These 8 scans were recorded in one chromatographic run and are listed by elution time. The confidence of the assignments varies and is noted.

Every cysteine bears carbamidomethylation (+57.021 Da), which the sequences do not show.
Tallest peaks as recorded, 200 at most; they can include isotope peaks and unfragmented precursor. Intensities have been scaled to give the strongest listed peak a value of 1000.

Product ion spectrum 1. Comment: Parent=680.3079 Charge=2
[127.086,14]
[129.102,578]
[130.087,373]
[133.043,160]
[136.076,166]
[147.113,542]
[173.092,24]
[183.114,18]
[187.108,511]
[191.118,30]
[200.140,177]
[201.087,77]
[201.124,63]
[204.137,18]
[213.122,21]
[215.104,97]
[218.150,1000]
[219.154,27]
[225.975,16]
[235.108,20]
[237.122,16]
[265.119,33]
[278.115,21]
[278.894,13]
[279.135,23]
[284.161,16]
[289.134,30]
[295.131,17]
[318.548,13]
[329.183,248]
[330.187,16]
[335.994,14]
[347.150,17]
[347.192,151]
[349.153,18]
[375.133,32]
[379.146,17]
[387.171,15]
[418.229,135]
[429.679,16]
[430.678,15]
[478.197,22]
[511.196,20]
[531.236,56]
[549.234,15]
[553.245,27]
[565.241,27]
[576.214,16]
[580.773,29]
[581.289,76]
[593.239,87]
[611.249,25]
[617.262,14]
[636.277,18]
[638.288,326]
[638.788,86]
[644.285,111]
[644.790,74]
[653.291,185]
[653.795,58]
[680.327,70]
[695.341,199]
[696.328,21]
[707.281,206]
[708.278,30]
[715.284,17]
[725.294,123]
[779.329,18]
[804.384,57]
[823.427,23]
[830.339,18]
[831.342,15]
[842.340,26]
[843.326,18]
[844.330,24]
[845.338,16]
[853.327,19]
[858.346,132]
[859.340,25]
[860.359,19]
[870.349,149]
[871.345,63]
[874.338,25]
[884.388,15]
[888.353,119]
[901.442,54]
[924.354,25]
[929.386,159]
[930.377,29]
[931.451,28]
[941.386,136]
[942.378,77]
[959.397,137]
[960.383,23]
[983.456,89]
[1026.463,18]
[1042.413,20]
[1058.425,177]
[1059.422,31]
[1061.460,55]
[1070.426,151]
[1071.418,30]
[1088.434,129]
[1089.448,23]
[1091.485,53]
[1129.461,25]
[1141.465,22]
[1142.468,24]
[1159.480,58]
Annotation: 129.10 y1-H2O, 130.09 y1-NH3, 133.04 Imm-C(cam), 136.08 Imm-Y, 147.11 y1, 173.09 AE-CO internal, 187.11 a2, 200.14 y2-H2O, 201.09 AE internal, 201.12 y2-NH3, 215.10 b2, 218.15 y2, 219.15 y2 13C, 235.11 YA internal, 278.12 NY internal, 329.18 y3-H2O, 330.19 y3-H2O 13C, 347.19 y3, 349.15 NYA internal, 375.13 b3, 418.23 y4, 478.20 NYAE internal, 581.29 y5, 695.34 y6, 779.33 b5, 942.38 b6, 1142.47 b8
Candidates:
1. DVCK(+162.05)NYAEAK [0.70]

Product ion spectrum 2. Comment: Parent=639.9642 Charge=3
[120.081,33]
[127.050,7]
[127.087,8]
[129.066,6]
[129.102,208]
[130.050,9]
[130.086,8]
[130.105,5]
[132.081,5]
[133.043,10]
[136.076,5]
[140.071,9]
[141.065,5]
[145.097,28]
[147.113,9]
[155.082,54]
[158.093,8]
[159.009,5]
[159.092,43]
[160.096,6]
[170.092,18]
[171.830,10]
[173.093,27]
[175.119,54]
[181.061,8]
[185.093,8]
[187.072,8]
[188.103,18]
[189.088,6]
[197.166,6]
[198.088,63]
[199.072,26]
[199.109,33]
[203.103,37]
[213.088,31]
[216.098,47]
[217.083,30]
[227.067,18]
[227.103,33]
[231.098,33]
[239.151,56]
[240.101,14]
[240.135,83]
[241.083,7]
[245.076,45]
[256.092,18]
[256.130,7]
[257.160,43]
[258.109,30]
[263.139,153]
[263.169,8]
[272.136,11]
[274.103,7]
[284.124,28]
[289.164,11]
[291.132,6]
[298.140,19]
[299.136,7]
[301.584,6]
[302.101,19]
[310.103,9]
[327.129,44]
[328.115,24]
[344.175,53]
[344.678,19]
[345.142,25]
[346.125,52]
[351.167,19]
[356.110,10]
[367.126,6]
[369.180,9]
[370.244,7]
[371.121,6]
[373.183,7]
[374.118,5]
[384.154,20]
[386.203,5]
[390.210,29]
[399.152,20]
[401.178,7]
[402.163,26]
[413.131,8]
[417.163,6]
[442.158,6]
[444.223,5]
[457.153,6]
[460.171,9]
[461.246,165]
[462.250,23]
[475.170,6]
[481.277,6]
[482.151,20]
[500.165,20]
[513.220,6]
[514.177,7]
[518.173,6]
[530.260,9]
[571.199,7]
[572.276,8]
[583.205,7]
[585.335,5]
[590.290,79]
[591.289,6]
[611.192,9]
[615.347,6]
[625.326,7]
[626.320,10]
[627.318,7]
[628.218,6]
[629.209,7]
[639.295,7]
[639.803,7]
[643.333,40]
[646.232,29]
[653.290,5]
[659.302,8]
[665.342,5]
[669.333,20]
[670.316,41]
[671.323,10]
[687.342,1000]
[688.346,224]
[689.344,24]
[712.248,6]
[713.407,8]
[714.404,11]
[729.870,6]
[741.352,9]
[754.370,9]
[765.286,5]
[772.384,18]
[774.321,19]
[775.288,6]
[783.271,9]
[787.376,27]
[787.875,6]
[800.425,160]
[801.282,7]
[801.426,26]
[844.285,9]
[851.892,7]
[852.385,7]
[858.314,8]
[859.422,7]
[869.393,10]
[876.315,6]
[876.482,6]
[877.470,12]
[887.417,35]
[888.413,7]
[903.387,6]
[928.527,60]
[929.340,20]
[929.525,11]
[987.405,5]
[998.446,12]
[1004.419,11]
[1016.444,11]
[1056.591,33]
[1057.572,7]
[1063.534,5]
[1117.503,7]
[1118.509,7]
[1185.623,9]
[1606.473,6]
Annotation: 145.10 AT-CO internal, 155.08 AT-H2O internal, 158.09 y1-NH3, 173.09 AT internal, 175.12 y1, 187.07 EG internal, 188.10 a2, 189.09 SE-CO internal, 198.09 b2-H2O, 199.07 SE-H2O internal, 199.11 PE-CO internal, 203.10 TE-CO internal, 213.09 TE-H2O internal, 216.10 b2, 217.08 SE internal, 227.07 ED-H2O internal, 227.10 PE internal, 231.10 TE internal, 245.08 ED internal, 256.09 EGS-H2O internal, 257.16 QK internal, 258.11 EQ internal, 272.14 y2-NH3, 274.10 EGS internal, 289.16 y2, 298.14 PEA internal, 302.10 DEG internal, 327.13 b3-H2O, 328.12 TED-H2O internal, 344.18 y6²⁺, 344.68 y6²⁺ 13C, 345.14 b3, 346.13 TED internal, 356.11 EDE-H2O internal, 370.24 QKI internal, 373.18 y3-NH3, 374.12 EDE internal, 386.20 EQK internal, 390.21 y3, 402.16 GSEQ internal, 442.16 b4-H2O, 444.22 y4-NH3, 460.17 b4, 461.25 y4, 462.25 y4 13C, 475.17 TEDE internal, 571.20 b5-H2O, 572.28 y5-H2O, 590.29 y5, 591.29 y5 13C, 628.22 b6-H2O, 646.23 b6, 665.34 y12²⁺, 669.33 y6-H2O, 670.32 y6-NH3, 671.32 y6-NH3 13C, 687.34 y6, 688.35 y6 13C, 689.34 y6 13C2, 729.87 y13²⁺, 787.38 y14²⁺, 787.88 y14²⁺ 13C, 800.43 y7, 801.43 y7 13C, 851.89 y15²⁺, 928.53 y8, 929.53 y8 13C, 1056.59 y9, 1185.62 y10
Candidates:
1. (+43.01)-ATEDEGSEQKIPEATNR [0.85]
Monoisotopic mass: 1916.8712 Da | Protein: Antithrombin-III (SERPINC1, P01008)

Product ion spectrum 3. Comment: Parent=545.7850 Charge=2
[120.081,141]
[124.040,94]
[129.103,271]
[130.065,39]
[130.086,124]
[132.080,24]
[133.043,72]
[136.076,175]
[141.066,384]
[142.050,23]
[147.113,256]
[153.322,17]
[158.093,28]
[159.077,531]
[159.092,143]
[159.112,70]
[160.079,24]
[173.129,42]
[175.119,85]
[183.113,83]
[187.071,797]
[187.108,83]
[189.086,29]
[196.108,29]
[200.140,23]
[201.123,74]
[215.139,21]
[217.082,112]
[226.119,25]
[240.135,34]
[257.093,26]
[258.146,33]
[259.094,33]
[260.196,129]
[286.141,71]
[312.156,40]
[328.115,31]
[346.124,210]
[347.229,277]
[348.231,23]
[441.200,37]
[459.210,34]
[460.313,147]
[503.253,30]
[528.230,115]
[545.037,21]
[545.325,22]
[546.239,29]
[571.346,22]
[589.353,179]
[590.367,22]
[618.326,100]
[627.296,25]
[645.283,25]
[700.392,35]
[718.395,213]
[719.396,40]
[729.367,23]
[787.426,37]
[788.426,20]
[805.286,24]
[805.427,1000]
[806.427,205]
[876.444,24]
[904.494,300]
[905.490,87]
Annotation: 129.10 y1-H2O, 130.09 y1-NH3, 147.11 y1, 159.08 a2, 159.11 VS-CO internal, 160.08 a2 13C, 173.13 LS-CO internal, 183.11 LS-H2O internal, 187.07 b2, 187.11 VS internal, 189.09 SE-CO internal, 201.12 LS internal, 217.08 SE internal, 258.15 a3, 259.09 EE internal, 260.20 y2, 286.14 b3, 328.12 SEE-H2O internal, 346.12 SEE internal, 347.23 y3, 348.23 y3 13C, 459.21 SEEL internal, 460.31 y4, 571.35 y5-H2O, 589.35 y5, 700.39 y6-H2O, 718.40 y6, 719.40 y6 13C, 787.43 y7-H2O, 788.43 y7-H2O 13C, 805.43 y7, 806.43 y7 13C, 904.49 y8, 905.49 y8 13C
Candidates:
1. GEVSEELSLK [0.99]
Monoisotopic mass: 1089.5554 Da | Protein: Alpha-2-macroglobulin (A2M, P01023)

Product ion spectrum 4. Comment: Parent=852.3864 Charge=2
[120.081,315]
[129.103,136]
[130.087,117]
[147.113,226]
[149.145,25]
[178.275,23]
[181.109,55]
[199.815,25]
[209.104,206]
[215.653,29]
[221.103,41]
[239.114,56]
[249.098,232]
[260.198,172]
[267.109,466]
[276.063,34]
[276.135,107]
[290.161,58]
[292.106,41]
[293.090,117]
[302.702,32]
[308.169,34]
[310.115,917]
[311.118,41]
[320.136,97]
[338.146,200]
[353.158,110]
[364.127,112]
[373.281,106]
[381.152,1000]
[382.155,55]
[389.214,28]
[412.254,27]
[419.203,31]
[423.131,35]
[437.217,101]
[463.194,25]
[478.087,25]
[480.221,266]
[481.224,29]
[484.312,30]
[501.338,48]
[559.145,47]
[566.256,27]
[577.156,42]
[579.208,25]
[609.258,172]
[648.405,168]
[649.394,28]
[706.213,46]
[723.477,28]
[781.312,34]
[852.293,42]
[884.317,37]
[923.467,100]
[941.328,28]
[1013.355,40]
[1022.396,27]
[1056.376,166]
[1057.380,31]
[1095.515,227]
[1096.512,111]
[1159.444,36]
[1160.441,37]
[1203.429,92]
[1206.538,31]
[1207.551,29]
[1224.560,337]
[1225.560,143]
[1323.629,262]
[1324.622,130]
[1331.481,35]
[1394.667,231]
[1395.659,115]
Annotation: 120.08 Imm-F, 129.10 y1-H2O, 130.09 y1-NH3, 147.11 y1, 181.11 HA-CO internal, 209.10 HA internal, 260.20 y2, 276.06 DC internal, 276.14 FQ internal, 292.11 b2-H2O, 310.12 b2, 311.12 b2 13C, 353.16 a3, 373.28 y3, 381.15 b3, 382.16 b3 13C, 423.13 CDF internal, 437.22 HAVE internal, 480.22 b4, 481.22 b4 13C, 484.31 y4-NH3, 501.34 y4, 609.26 b5, 648.41 y5, 781.31 b7, 923.47 y7, 941.33 b8, 1056.38 b9, 1057.38 b9 13C, 1095.52 y9, 1096.51 y9 13C, 1203.43 b10, 1206.54 y10-H2O, 1207.55 y10-H2O 13C, 1224.56 y10, 1225.56 y10 13C, 1323.63 y11, 1324.62 y11 13C, 1331.48 b11, 1394.67 y12, 1395.66 y12 13C
Candidates:
1. (+43.01)-EHAVEGDCDFQLLK [0.90]
Monoisotopic mass: 1702.7621 Da | Protein: Alpha-2-HS-glycoprotein (AHSG, P02765)

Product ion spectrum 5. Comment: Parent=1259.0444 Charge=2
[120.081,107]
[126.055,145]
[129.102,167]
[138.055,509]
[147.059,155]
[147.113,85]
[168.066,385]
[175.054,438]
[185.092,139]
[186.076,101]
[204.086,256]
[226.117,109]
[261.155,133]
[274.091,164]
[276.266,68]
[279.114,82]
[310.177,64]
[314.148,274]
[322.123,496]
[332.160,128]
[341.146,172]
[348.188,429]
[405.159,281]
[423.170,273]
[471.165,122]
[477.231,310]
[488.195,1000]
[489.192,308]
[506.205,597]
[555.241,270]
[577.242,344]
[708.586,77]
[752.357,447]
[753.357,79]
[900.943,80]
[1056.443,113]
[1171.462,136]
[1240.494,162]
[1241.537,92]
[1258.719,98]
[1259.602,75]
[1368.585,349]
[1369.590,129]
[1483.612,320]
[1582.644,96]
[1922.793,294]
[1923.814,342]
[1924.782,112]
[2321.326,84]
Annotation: 120.08 Imm-F, 129.10 y1-H2O, 147.06 a1, 147.11 y1, 175.05 b1, 261.16 y2, 322.12 b2, 341.15 PDQ internal, 348.19 y3, 405.16 b3-H2O, 423.17 b3, 477.23 y4, 488.20 DKED internal, 506.21 b4-H2O, 555.24 PDQVD internal, 577.24 b5-H2O, 752.36 y6, 753.36 y6 13C, 1240.49 y10, 1368.59 y11, 1369.59 y11 13C, 1483.61 y12
Candidates:
1. (+43.01)-MFTTAPDQVDKEDEDFQESNK [0.90]
Monoisotopic mass: 2516.0649 Da | Protein: Ceruloplasmin (CP, P00450)

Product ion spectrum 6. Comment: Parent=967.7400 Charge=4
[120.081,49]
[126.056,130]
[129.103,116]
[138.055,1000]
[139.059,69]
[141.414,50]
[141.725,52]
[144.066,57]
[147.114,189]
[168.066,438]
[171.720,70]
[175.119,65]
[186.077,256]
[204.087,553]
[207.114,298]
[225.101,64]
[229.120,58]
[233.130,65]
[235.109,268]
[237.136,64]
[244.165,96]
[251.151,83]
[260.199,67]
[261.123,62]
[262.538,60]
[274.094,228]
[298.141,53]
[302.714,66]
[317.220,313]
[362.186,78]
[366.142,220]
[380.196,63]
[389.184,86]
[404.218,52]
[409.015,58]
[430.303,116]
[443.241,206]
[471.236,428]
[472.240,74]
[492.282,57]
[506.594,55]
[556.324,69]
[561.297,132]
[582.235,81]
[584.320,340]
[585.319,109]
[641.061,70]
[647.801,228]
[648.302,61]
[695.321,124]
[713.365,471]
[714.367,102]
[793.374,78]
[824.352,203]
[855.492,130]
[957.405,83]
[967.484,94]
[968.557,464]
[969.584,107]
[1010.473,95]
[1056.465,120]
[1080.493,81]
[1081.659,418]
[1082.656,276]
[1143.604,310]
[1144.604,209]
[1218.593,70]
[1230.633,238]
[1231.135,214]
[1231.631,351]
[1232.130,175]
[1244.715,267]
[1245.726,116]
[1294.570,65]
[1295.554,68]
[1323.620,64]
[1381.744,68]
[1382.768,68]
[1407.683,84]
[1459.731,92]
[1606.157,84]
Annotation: 120.08 Imm-F, 129.10 y1-H2O, 147.11 y1, 207.11 a2, 235.11 b2, 260.20 y2, 317.22 y3, 362.19 HLE-H2O internal, 380.20 HLE internal, 389.18 b10³⁺, 430.30 y4, 443.24 a4, 471.24 b4, 472.24 b4 13C, 556.32 a5, 582.24 PMSHE internal, 584.32 b5, 585.32 b5 13C, 647.80 b11²⁺, 648.30 b11²⁺ 13C, 695.32 b12-H2O²⁺, 713.37 b6, 714.37 b6 13C, 855.49 y9, 1010.47 b9-H2O, 1081.66 y11, 1082.66 y11 13C, 1244.72 y12, 1245.73 y12 13C, 1294.57 b11, 1407.68 b12
Candidates:
1. SFVHLEPMSHELPCGHTQTVQAHYILN(-17.03)GGTLLGLK [0.35]

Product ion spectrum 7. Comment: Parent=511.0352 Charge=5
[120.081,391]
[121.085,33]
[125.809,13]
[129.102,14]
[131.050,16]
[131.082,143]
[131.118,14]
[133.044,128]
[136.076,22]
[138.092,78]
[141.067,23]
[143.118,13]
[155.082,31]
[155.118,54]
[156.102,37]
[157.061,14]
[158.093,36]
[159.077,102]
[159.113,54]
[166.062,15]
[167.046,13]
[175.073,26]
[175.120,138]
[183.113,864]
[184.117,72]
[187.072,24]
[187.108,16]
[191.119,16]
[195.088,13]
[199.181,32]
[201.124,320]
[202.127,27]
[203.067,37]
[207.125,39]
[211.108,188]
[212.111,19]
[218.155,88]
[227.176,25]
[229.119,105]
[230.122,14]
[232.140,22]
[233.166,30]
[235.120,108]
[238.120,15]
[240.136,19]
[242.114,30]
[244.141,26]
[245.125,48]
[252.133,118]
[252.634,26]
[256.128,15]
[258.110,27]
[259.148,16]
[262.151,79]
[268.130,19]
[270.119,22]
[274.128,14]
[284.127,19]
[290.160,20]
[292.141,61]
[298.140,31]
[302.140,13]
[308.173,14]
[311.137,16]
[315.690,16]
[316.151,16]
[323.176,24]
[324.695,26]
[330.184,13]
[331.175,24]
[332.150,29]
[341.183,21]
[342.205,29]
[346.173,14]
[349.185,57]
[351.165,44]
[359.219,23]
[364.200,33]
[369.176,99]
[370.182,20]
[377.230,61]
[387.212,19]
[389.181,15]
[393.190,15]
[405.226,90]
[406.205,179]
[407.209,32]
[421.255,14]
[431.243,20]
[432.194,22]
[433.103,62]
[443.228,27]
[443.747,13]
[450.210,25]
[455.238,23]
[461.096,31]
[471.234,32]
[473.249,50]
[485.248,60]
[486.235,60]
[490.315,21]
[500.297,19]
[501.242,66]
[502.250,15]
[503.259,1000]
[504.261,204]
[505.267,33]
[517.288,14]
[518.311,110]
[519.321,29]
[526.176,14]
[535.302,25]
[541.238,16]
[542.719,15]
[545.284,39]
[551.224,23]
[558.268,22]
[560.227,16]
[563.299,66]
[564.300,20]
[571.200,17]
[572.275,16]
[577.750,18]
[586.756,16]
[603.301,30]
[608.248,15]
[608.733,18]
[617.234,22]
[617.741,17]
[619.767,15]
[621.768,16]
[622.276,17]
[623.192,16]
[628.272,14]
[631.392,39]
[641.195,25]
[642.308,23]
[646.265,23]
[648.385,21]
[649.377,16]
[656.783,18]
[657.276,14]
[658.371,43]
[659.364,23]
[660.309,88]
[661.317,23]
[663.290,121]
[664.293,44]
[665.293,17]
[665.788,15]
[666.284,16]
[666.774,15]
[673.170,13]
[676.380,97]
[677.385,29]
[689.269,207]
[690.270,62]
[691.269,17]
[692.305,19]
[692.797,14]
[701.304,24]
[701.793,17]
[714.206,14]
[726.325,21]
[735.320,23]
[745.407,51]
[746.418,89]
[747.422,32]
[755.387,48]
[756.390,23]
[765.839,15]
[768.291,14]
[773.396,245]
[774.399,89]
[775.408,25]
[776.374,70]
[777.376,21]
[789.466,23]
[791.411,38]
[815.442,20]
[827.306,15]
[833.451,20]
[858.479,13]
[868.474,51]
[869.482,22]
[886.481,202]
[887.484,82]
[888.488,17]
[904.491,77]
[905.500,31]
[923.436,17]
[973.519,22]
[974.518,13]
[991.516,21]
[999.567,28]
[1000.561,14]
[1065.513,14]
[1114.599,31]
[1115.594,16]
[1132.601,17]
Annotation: no assignments
Candidates: no confident match

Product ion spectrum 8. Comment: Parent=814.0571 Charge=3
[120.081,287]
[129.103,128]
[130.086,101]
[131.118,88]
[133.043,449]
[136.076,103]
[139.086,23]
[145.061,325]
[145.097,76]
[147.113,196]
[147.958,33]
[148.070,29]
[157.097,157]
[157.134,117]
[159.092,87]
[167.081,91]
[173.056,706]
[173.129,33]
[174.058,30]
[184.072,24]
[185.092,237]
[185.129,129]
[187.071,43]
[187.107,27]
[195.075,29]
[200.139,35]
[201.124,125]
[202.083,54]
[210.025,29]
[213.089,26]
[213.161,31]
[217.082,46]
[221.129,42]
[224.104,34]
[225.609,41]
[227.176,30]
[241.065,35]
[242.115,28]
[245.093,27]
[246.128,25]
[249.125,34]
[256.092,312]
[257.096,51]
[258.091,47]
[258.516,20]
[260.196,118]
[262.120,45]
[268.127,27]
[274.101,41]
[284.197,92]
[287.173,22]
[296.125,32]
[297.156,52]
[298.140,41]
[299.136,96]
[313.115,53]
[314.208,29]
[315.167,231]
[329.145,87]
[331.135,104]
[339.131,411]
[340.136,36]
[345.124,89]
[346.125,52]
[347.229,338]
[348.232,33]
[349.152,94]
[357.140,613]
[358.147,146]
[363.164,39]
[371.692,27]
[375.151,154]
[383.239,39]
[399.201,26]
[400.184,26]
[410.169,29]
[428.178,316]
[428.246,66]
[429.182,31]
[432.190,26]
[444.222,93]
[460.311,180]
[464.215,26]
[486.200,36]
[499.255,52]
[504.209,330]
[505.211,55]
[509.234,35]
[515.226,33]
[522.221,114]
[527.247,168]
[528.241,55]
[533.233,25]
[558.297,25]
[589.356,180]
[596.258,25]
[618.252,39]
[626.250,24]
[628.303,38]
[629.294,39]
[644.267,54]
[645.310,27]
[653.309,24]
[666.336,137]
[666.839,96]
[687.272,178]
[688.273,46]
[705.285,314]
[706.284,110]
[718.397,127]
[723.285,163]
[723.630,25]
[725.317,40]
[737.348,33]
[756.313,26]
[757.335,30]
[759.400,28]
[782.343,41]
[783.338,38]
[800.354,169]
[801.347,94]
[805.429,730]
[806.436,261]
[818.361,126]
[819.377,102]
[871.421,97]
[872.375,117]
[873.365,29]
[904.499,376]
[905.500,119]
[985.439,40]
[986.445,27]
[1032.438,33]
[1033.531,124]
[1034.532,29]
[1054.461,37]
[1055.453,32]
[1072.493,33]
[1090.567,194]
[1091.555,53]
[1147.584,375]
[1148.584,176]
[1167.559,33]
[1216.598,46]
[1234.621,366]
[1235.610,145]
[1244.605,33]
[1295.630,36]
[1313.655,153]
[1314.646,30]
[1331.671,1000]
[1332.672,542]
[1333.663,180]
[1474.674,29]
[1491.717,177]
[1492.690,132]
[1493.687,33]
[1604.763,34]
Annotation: 120.08 Imm-F, 129.10 y1-H2O, 130.09 y1-NH3, 133.04 Imm-C(cam), 145.06 a1, 147.11 y1, 157.10 PS-CO internal, 167.08 PS-H2O internal, 173.06 b1, 173.13 SL-CO internal, 174.06 b1 13C, 184.07 NS-H2O internal, 185.09 PS internal, 187.07 GE internal, 187.11 VS internal, 201.12 SL internal, 202.08 NS internal, 217.08 SE internal, 221.13 TF-CO internal, 224.10 PSG-H2O internal, 227.18 LL internal, 242.12 PSG internal, 249.13 TF internal, 256.09 b2-H2O, 257.10 b2-H2O 13C, 258.09 CP internal, 260.20 y2, 262.12 FN internal, 274.10 b2, 297.16 NSL-H2O internal, 299.14 PSGG internal, 314.21 SLL internal, 315.17 NSL internal, 345.12 CPS internal, 346.13 SEE internal, 347.23 y3, 348.23 y3 13C, 349.15 FNS internal, 357.14 b3-H2O, 358.15 b3-H2O 13C, 363.16 TFN internal, 375.15 b3, 428.18 PSGGE internal, 429.18 PSGGE internal 13C, 460.31 y4, 464.22 TTFN internal, 504.21 b4-H2O, 505.21 b4-H2O 13C, 522.22 b4, 527.25 PSGGEV internal, 589.36 y5, 618.25 b5-H2O, 666.34 y13²⁺, 666.84 y13²⁺ 13C, 705.29 b6-H2O, 706.28 b6-H2O 13C, 718.40 y6, 723.29 b6, 737.35 y14-H2O²⁺, 805.43 y7, 806.44 y7 13C, 818.36 b7-H2O, 904.50 y8, 905.50 y8 13C, 1033.53 y9, 1034.53 y9 13C, 1090.57 y10, 1147.58 y11, 1148.58 y11 13C, 1216.60 y12-H2O, 1234.62 y12, 1313.66 y13-H2O, 1331.67 y13, 1332.67 y13 13C, 1474.67 y14-NH3, 1491.72 y14, 1604.76 y15
Candidates:
1. (+43.01)-ETTFNSLLCPSGGEVSEELSLK [0.90]
Monoisotopic mass: 2439.1475 Da | Protein: Alpha-2-macroglobulin (A2M, P01023)

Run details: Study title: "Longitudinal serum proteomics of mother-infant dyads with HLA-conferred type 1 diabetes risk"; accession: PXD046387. The sample was taken from Homo sapiens. Sample conditions: material: serum; clinical group: HLA-conferred type 1 diabetes risk. The enzyme used for digestion was trypsin. Instrument: Q Exactive HF; fragmentation: HCD.